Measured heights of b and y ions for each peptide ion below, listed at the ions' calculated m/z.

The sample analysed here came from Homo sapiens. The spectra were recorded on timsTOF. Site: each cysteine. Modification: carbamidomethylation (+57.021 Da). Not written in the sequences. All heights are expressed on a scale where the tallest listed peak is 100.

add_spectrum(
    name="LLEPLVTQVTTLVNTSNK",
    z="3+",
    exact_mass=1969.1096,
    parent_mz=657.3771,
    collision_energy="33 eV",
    mzs=np.array([388.219,449.235,563.278,566.355,662.347,665.423,702.888,775.431,876.479,977.526,993.598,1076.595]),
    intensities=np.array([100.0,29.1,50.3,60.3,55.3,78.7,39.7,56.7,24.1,95.0,7.1,41.8]),
    assignment=["y7++","y4","y5","b5","y6","b6","y13++","y7","y8","y9","b9","y10"]
)

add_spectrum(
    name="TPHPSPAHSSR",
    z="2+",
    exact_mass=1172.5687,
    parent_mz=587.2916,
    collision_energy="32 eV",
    mzs=np.array([199.108,336.167,557.279,654.332,741.364,838.417,975.476]),
    intensities=np.array([54.3,53.6,100.0,55.9,100.0,70.1,37.8]),
    assignment=["b2","b3","y5","y6","y7","y8","y9"]
)

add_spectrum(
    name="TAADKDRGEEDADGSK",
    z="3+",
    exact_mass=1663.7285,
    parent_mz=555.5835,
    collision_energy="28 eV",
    mzs=np.array([234.145,244.129,291.166,359.156,379.693,406.193,408.204,472.725,477.230,487.251,532.236,537.247,589.750,592.257,594.760,602.278,630.279,653.797,687.792,711.311,716.303,721.300,746.829,759.819,782.348,907.364,944.443,1188.513]),
    intensities=np.array([18.5,7.9,20.7,13.2,14.7,10.6,21.0,23.4,10.1,8.9,9.5,9.4,18.5,10.9,13.8,10.9,11.6,17.0,16.5,38.7,13.4,10.9,100.0,18.3,29.5,8.8,8.8,10.0]),
    assignment=["y2","b3","y3","b4","b7++","y4","b8++","b9++","y5","b5","y10++","b10++","y11++","y6","b11++","b6","b12++","y12++","b13++","y13++","b14++","y7","y14++","b15++","y15++","y9","b9","b11"]
)

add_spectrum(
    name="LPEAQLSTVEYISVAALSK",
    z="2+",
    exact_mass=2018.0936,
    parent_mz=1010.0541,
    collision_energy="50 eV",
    mzs=np.array([340.187,347.229,411.224,418.266,489.303,539.282,588.372,652.366,675.404,739.398,788.488,840.446,951.551,1068.557,1080.594,1367.742]),
    intensities=np.array([49.0,90.4,69.2,65.4,52.9,31.7,32.7,81.7,26.9,73.1,49.0,19.2,57.7,20.2,100.0,74.0]),
    assignment=["b3","y3","b4","y4","y5","b5","y6","b6","y7","b7","y8","b8","y9","b10","y10","y13"]
)

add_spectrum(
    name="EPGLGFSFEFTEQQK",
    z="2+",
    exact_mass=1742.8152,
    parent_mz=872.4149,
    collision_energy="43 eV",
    mzs=np.array([403.230,532.273,601.298,633.320,780.389,909.431,1056.500,1143.532,1290.600,1341.600,1460.706]),
    intensities=np.array([54.4,22.8,73.3,97.0,100.0,9.9,48.5,52.5,9.9,46.5,54.4]),
    assignment=["y3","y4","b6","y5","y6","y7","y8","y9","y10","b12","y12"]
)

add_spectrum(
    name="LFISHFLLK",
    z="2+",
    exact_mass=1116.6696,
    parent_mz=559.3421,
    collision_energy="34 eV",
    mzs=np.array([260.197,261.160,373.281,374.244,520.349,598.335,657.408,744.440,745.403,857.524,858.487,971.571,1004.593]),
    intensities=np.array([64.2,66.4,53.0,23.9,48.5,51.5,53.0,100.0,82.1,96.3,18.7,25.4,54.5]),
    assignment=["y2","b2","y3","b3","y4","b5","y5","y6","b6","y7","b7","b8","y8"]
)

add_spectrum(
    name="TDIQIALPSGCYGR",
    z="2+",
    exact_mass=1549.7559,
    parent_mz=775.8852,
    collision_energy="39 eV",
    mzs=np.array([217.082,330.166,395.204,458.225,555.234,571.309,612.256,642.346,699.288,755.430,796.341,852.483,909.425,939.515,980.462,1093.546,1221.604]),
    intensities=np.array([13.3,12.0,7.0,36.4,2.1,22.2,7.8,21.2,4.9,12.4,100.0,4.2,19.3,3.4,30.3,12.0,4.0]),
    assignment=["b2","b3","y3","b4","y4","b5","y5","b6","y6","b7","y7","b8","y8","b9","y9","y10","y11"]
)

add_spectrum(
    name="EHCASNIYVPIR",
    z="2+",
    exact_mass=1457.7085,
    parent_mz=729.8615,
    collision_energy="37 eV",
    mzs=np.array([267.109,385.256,427.139,484.324,647.388,874.515,961.547,1032.584,1074.467,1192.614]),
    intensities=np.array([53.2,78.5,100.0,55.7,82.3,16.5,74.7,87.4,55.7,57.0]),
    assignment=["b2","y3","b3","y4","y5","y7","y8","y9","b9","y10"]
)

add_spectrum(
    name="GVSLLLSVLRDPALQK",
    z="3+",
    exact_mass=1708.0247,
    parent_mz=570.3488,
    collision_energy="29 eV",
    mzs=np.array([357.213,470.782,556.345,620.375,676.917,733.459,776.975,1039.626]),
    intensities=np.array([56.1,100.0,55.1,65.3,70.4,84.7,59.2,59.2]),
    assignment=["b4","y8++","y5","y11++","y12++","y13++","y14++","y9"]
)

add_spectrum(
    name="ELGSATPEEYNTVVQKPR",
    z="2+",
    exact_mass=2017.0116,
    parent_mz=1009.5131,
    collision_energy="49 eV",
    mzs=np.array([458.225,528.325,559.272,627.394,941.553,1104.616,1459.754]),
    intensities=np.array([43.9,100.0,34.7,81.6,23.5,30.6,43.9]),
    assignment=["b5","y4","b6","y5","y8","y9","y12"]
)

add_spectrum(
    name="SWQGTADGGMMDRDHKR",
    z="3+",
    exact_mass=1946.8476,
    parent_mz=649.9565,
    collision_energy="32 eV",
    mzs=np.array([274.119,402.177,440.273,459.199,601.779,631.283,659.293,694.812,711.401,745.335,773.846,837.875]),
    intensities=np.array([100.0,29.5,68.2,43.9,34.7,27.7,67.0,63.0,55.5,58.9,34.1,54.9]),
    assignment=["b2","b3","y3","b4","y10++","b6","y11++","y12++","y5","y13++","y14++","y15++"]
)

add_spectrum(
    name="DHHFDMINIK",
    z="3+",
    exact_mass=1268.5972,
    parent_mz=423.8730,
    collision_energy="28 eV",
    mzs=np.array([253.093,260.197,326.627,367.199,374.240,390.152,487.324,509.263,537.220,618.364,652.247,733.391,783.288,896.372]),
    intensities=np.array([38.8,30.9,52.6,9.6,51.1,61.7,100.0,28.2,16.0,39.4,96.8,33.5,16.5,52.1]),
    assignment=["b2","y2","b5++","y6++","y3","b3","y4","y8++","b4","y5","b5","y6","b6","b7"]
)